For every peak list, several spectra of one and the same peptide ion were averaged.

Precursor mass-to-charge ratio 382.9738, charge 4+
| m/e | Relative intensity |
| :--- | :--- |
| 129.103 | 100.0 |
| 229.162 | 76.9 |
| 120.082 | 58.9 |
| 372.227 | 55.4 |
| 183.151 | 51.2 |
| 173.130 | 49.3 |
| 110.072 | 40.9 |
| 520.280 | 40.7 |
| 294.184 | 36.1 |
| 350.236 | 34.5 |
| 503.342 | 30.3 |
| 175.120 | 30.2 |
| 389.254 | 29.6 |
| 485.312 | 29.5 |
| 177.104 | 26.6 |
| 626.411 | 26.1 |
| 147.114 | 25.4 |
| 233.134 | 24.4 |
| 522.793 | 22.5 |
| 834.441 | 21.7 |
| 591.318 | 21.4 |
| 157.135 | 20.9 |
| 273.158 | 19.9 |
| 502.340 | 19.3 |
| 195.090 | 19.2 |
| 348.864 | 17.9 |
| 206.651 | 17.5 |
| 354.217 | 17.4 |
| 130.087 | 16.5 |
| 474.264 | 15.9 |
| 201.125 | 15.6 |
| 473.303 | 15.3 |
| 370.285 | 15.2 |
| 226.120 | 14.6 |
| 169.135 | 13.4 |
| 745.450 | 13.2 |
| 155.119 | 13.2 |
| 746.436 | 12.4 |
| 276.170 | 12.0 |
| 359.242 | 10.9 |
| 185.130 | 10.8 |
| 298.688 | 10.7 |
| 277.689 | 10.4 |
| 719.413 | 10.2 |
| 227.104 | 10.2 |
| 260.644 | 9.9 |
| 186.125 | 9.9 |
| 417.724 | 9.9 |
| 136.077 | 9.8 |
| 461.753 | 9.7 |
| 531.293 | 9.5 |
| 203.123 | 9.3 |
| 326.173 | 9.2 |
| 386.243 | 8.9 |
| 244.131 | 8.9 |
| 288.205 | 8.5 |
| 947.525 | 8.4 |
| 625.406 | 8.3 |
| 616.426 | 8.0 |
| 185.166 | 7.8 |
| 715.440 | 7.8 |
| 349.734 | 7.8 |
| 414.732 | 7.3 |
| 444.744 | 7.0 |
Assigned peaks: 120.082 -> immonium F | 129.103 -> y1-H2O | 130.087 -> y1-NH3 | 147.114 -> y1 | 260.644 -> y4^2 | 273.158 -> b3 | 276.170 -> y2-H2O | 294.184 -> y2 | 326.173 -> int PLD | 348.864 -> y9^3 | 354.217 -> b4-H2O | 372.227 -> b4 | 417.724 -> y7^2 | 474.264 -> y8^2 | 485.312 -> b5 | 520.280 -> y4 | 522.793 -> y9^2 | 591.318 -> y5 | 719.413 -> y6 | 834.441 -> y7 | 947.525 -> y8
Peptide candidates:
- SGKVIPLDKAPEFK | almost certain
Chemical formula: C71H117N17O20; Theoretical neutral mass: 1527.8661 Da; Intensity explained: 41%; Bonds covered: 10 of 13; Residues the ladder does not order: S1-K3, P11-E12

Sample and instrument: The sample is from Escherichia coli. Frag. method: HCD.